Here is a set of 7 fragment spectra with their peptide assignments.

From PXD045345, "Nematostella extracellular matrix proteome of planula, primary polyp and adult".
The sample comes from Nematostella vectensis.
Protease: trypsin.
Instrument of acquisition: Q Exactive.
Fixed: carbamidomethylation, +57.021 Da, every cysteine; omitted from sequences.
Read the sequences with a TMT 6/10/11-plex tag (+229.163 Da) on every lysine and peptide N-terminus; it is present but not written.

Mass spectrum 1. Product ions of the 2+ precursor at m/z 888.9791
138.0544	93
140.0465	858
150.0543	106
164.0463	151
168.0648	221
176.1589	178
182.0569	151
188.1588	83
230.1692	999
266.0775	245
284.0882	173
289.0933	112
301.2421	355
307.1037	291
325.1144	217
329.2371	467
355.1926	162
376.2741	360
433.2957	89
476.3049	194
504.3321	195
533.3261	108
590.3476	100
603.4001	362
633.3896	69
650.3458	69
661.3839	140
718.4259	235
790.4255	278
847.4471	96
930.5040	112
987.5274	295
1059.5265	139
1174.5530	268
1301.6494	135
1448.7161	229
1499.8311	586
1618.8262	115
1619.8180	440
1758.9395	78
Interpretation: VFGGAEGPDDVQK
Certainty: very strong
Molecular formula: C73[13C]8H127N17[15N]2O25
Share of listed intensity explained: 54%
Bonds covered: 11 of 12
Protein match: Myophilin-like protein (NEMVEDRAFT_v1g203298, A7RWR1)
Species: Nematostella vectensis
Residues whose order the peaks leave open: P8-D9
Peak assignments: 230.1692 is cleaved tag, 301.2421 is a1+, 329.2371 is b1+, 376.2741 is y1+, 476.3049 is b2+, 504.3321 is y2+, 533.3261 is b3+, 590.3476 is b4+, 603.4001 is y3+, 633.3896 is a5+, 661.3839 is b5+, 718.4259 is y4+, 790.4255 is b6+, 847.4471 is b7+, 930.5040 is y6+, 987.5274 is y7+, 1059.5265 is b9+, 1174.5530 is b10+, 1301.6494 is y11+, 1448.7161 is y12+

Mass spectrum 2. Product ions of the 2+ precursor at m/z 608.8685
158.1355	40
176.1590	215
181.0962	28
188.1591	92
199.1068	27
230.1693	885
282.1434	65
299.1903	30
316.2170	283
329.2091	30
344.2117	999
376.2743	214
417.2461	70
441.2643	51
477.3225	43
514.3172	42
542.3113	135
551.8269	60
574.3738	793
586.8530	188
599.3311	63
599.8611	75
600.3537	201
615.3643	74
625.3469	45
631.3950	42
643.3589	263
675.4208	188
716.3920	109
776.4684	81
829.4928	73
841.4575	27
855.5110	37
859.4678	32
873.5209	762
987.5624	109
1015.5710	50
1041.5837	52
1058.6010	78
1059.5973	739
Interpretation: NPTTPTK
Certainty: very strong
Molecular formula: C48[13C]8H95N11[15N]2O16
Share of listed intensity explained: 71%
Bonds covered: 6 of 6
Residues whose order the peaks leave open: none
Peak assignments: 181.0962 is int PT-H2O, 199.1068 is int PT, 230.1693 is cleaved tag, 316.2170 is a1+, 329.2091 is y4-H2O++, 344.2117 is b1+, 376.2743 is y1+, 441.2643 is b2+, 477.3225 is y2+, 514.3172 is a3+, 542.3113 is b3+, 574.3738 is y3+, 599.8611 is parent-H2O++, 600.3537 is parent-NH3++, 615.3643 is a4+, 625.3469 is b4-H2O+, 643.3589 is b4+, 675.4208 is y4+, 776.4684 is y5+, 841.4575 is b6+, 855.5110 is y6-H2O+, 873.5209 is y6+

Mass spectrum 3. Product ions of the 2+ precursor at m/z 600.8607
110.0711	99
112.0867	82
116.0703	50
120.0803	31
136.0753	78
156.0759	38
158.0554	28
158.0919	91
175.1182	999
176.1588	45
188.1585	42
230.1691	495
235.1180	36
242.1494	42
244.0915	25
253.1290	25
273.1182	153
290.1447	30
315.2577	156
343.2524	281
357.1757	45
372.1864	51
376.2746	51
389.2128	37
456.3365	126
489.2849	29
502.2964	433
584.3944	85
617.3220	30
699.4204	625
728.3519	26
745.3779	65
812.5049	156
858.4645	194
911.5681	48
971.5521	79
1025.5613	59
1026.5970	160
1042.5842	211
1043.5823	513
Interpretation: IIQDIVDR
Certainty: very strong
Molecular formula: C50[13C]4H94N13[15N]O16
Share of listed intensity explained: 76%
Bonds covered: 7 of 7
Protein match: Agenet-like domain-containing protein (NEMVEDRAFT_v1g202420, A7RUN8)
Species: Nematostella vectensis
Residues whose order the peaks leave open: none
Peak assignments: 112.0867 is imm. R-NH3, 158.0919 is y1-NH3+, 175.1182 is y1+, 230.1691 is cleaved tag, 242.1494 is int IQ, 244.0915 is int QD, 273.1182 is y2-NH3+, 290.1447 is y2+, 315.2577 is a1+, 343.2524 is b1+, 357.1757 is int IQD, 372.1864 is y3-NH3+, 389.2128 is y3+, 456.3365 is b2+, 502.2964 is y4+, 584.3944 is b3+, 617.3220 is y5+, 699.4204 is b4+, 728.3519 is y6-NH3+, 745.3779 is y6+, 812.5049 is b5+, 858.4645 is y7+, 911.5681 is b6+, 1026.5970 is b7+

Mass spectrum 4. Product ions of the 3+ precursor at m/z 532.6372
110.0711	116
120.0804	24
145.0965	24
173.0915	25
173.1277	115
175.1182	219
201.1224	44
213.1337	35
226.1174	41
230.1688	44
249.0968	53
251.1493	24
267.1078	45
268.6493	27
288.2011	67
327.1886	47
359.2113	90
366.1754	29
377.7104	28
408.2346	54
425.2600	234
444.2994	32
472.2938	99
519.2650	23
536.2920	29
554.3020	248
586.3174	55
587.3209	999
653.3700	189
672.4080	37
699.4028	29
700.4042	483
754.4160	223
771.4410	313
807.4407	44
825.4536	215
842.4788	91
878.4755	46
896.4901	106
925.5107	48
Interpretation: EIDIAATVEHLR
Certainty: very strong
Molecular formula: C67[13C]4H119N18[15N]O22
Share of listed intensity explained: 96%
Bonds covered: 11 of 11
Protein match: Receptor-type tyrosine-protein phosphatase N2 (NEMVEDRAFT_v1g82385, A7RI09)
Species: Nematostella vectensis
Residues whose order the peaks leave open: none
Peak assignments: 110.0711 is imm. H, 145.0965 is int AT-CO, 173.0915 is int AT, 173.1277 is int TV-CO, 175.1182 is y1+, 201.1224 is int TV, 213.1337 is y3++, 230.1688 is cleaved tag, 249.0968 is int EH-H2O, 251.1493 is int HL, 267.1078 is int EH, 268.6493 is y4-H2O++, 288.2011 is y2+, 327.1886 is y5++, 359.2113 is b1+, 366.1754 is int VEH, 377.7104 is y6++, 408.2346 is y3-NH3+, 425.2600 is y3+, 444.2994 is a2+, 472.2938 is b2+, 536.2920 is y4-H2O+, 554.3020 is y4+, 587.3209 is b3+, 653.3700 is y5+, 672.4080 is a4+, 700.4042 is b4+, 754.4160 is y6+, 771.4410 is b5+, 807.4407 is y7-H2O+, 825.4536 is y7+, 842.4788 is b6+, 878.4755 is y8-H2O+, 896.4901 is y8+, 925.5107 is b7-H2O+

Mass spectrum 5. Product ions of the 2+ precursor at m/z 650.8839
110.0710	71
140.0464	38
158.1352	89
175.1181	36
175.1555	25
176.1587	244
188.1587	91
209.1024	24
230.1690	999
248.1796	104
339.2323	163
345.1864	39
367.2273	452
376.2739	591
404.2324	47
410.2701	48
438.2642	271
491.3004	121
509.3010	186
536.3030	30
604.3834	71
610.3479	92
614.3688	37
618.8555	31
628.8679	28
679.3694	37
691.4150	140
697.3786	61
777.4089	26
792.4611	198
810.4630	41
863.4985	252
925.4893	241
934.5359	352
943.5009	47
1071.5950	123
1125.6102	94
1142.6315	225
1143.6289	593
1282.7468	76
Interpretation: HAATSLDK
Certainty: very strong
Molecular formula: C51[13C]8H99N13[15N]2O17
Share of listed intensity explained: 68%
Bonds covered: 7 of 7
Protein match: Acyl-CoA dehydrogenase/oxidase C-terminal domain-containing protein (NEMVEDRAFT_v1g97167, A7RXV6)
Species: Nematostella vectensis
Residues whose order the peaks leave open: none
Peak assignments: 110.0710 is imm. H, 230.1690 is cleaved tag, 339.2323 is a1+, 367.2273 is b1+, 376.2739 is y1+, 410.2701 is a2+, 438.2642 is b2+, 491.3004 is y2+, 509.3010 is b3+, 604.3834 is y3+, 610.3479 is b4+, 679.3694 is b5-H2O+, 691.4150 is y4+, 697.3786 is b5+, 792.4611 is y5+, 810.4630 is b6+, 863.4985 is y6+, 925.4893 is b7+, 934.5359 is y7+

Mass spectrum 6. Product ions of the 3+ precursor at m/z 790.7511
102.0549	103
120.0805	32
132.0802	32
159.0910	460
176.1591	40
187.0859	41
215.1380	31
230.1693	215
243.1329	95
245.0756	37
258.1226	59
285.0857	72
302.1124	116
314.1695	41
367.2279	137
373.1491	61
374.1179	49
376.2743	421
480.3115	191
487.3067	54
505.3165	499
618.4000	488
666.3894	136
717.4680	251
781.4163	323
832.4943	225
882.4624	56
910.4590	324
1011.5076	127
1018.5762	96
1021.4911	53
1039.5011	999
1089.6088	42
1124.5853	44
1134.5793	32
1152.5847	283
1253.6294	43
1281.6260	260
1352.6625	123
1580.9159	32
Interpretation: HLWDEELEAWDVLEK
Certainty: very strong
Molecular formula: C104[13C]8H166N22[15N]2O32
Share of listed intensity explained: 96%
Bonds covered: 14 of 14
Protein match: Uncharacterized protein (NEMVEDRAFT_v1g79649, A7RFT9)
Species: Nematostella vectensis
Residues whose order the peaks leave open: none
Peak assignments: 102.0549 is imm. E, 159.0910 is imm. W, 215.1380 is int EL-CO, 230.1693 is cleaved tag, 243.1329 is int EL, 245.0756 is int DE, 258.1226 is int AW, 302.1124 is int WD, 314.1695 is int LEA, 367.2279 is b1+, 373.1491 is int AWD, 374.1179 is int DEE, 376.2743 is y1+, 480.3115 is b2+, 487.3067 is y2-H2O+, 505.3165 is y2+, 618.4000 is y3+, 666.3894 is b3+, 717.4680 is y4+, 781.4163 is b4+, 832.4943 is y5+, 882.4624 is a5+, 910.4590 is b5+, 1011.5076 is a6+, 1018.5762 is y6+, 1021.4911 is b6-H2O+, 1039.5011 is b6+, 1089.6088 is y7+, 1124.5853 is a7+, 1134.5793 is b7-H2O+, 1152.5847 is b7+, 1253.6294 is a8+, 1281.6260 is b8+, 1352.6625 is b9+

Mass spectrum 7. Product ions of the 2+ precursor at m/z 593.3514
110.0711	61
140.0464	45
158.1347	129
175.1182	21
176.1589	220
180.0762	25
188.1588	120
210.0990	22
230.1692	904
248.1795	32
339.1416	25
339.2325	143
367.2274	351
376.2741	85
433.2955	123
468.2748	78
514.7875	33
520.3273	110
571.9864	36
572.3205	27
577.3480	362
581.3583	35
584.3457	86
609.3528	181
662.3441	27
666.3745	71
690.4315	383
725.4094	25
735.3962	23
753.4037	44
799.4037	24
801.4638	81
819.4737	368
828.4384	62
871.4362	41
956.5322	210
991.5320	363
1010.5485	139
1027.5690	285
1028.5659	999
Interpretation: HELGSGK
Certainty: very strong
Molecular formula: C46[13C]8H90N12[15N]2O15
Share of listed intensity explained: 55%
Bonds covered: 6 of 6
Protein match: Aminopeptidase (NEMVEDRAFT_v1g102784, A7S394)
Species: Nematostella vectensis
Residues whose order the peaks leave open: none
Peak assignments: 110.0711 is imm. H, 230.1692 is cleaved tag, 339.2325 is a1+, 367.2274 is b1+, 376.2741 is y1+, 433.2955 is y2+, 468.2748 is a2+, 520.3273 is y3+, 577.3480 is y4+, 581.3583 is a3+, 584.3457 is parent-H2O++, 609.3528 is b3+, 666.3745 is b4+, 690.4315 is y5+, 725.4094 is a5+, 735.3962 is b5-H2O+, 753.4037 is b5+, 801.4638 is y6-H2O+, 819.4737 is y6+